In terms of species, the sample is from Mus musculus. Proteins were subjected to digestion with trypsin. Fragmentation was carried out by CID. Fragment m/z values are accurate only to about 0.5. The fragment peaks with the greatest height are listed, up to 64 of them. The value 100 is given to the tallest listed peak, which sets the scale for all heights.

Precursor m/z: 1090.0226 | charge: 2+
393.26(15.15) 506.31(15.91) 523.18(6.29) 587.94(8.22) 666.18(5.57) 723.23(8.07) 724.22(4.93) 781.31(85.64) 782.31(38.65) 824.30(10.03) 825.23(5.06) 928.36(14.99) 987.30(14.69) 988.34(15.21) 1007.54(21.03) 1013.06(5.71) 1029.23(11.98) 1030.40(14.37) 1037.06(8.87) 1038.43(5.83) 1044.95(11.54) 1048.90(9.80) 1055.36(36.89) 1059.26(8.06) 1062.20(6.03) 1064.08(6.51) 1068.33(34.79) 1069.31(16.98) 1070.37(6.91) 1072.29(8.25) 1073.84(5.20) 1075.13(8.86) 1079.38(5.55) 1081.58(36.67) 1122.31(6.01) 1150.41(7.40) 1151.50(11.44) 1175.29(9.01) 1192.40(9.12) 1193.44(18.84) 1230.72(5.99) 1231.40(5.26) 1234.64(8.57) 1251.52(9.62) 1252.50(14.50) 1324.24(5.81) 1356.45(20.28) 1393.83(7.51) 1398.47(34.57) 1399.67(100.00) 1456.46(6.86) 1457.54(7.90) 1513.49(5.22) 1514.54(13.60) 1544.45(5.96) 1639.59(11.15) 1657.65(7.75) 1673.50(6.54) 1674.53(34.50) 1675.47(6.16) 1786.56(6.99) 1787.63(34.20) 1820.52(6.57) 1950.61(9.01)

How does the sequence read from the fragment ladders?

Precursor m/z 1090.0226, charge 2+, neutral mass 2178.031 Da.

y series, C-terminal residue first, counted from water plus a proton (19.018):
y ion 523.18: +504.16 = a mass that would fit F + K(+229.16), or K(+229.16) + M(+15.99)
y ion 723.23: +200.05 = a mass that would fit A + E, or L/I + S, or T + V
y ion 824.30: +101.07 = T
y ion 987.30: +163.00 = Y
y ion 1150.41: +163.11 = Y
y ion 1251.52: +101.11 = T
y ion 1398.47: +146.95 = F
y ion 1513.49: +115.02 = D
y ion 1673.50: +160.01 = C(+57.02)
y ion 1786.56: +113.06 = L/I
Beyond the last y ion, up to the whole peptide (MH+): 392.48 = Y with the terminal +229.16

Series: b; read from: N-terminus; start: a proton (1.007):
b1 393.26: +392.25 = Y with the terminal +229.16
b2 506.31: +113.05 = L/I
b3 666.18: +159.87 = C(+57.02)
b4 781.31: +115.13 = D
b5 928.36: +147.05 = F
b6 1029.23: +100.87 = T
b7 1192.40: +163.17 = Y
b9 1456.46: +264.06 = a mass that would fit T + Y

These steps get as far as [TMT6plex]-YLC[Carbamidomethyl]DFTYYT[200.05][504.16], leaving the gaps open. Leu and Ile weigh the same, so both are written L.

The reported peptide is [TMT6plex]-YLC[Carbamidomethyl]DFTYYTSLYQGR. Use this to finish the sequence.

200.05 Da is SL, whose residues add up to 200.116.
504.16 Da is YQGR, whose residues add up to 504.244.
Total: 2178.029 Da calculated, 2178.031 Da from the precursor.

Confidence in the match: firm, 99%
Peaks accounted for:
y_4	523.18
y_6	723.23
y_7	824.30
y_8	987.30
y_9	1150.41
y_10	1251.52
y_11	1398.47
y_12	1513.49
y_13	1673.50
y_14	1786.56
b_1	393.26
b_2	506.31
b_3	666.18
b_4	781.31
b_5	928.36
b_6	1029.23
b_7	1192.40
b_9	1456.46
y_10-NH3	1234.64
y_6 isotope	724.22
b_4 isotope	782.31
y_7 isotope	825.23